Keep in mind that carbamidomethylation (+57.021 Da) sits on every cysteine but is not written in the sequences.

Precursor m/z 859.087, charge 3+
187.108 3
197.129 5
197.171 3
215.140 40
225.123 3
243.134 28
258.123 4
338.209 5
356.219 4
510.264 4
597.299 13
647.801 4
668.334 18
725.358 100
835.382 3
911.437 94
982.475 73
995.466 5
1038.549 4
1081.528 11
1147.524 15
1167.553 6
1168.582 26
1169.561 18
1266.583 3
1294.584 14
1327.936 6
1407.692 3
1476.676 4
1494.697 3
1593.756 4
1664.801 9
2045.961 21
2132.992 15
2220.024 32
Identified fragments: 510.264: y4; 597.299: y5 +S; 668.334: y6 +A; 725.358: y7 +G; 911.437: y8 +W; 982.475: y9 +A; 1081.528: y10 +V; 1168.582: y11 +S; 2045.961: y19; 2132.992: y20 +S; 2220.024: y21 +S; 243.134: b2 +EI; 356.219: b3 +L; 835.382: b8; 1147.524: b11 +PSQ; 1294.584: b12 +F; 1407.692: b13 +I; 1494.697: b14 +S; 1593.756: b15 +V; 1664.801: b16 +A; 225.123: b2-18; 338.209: b3-18; 1476.676: b14-18; 215.140: a2; 187.108: internal SV; 258.123: internal AW
Candidates, best first:
#1 EILSSGPEPSQFISVAWGASSTFR, carrying a sodium ion in place of a proton (+21.982 Da) at an undetermined site (90%)
Source protein: Catalase-peroxidase (katG, A0A2J8CR15)
Position in protein: 472-495
Taxon: Verticillium dahliae
Precursor neutral mass: 2574.239 Da

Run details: The origin of the sample is Verticillium dahliae JR2. Recorded for this sample: strain: JR2; material: mycelium; medium: potato dextrose medium; time: 72 h growth; extract: GFP-Trap affinity pull-down. Digestion protease: trypsin. The instrument in this experiment was Q Exactive HF. Where isotope peaks gave a fragment's charge, it was converted to its singly charged m/z.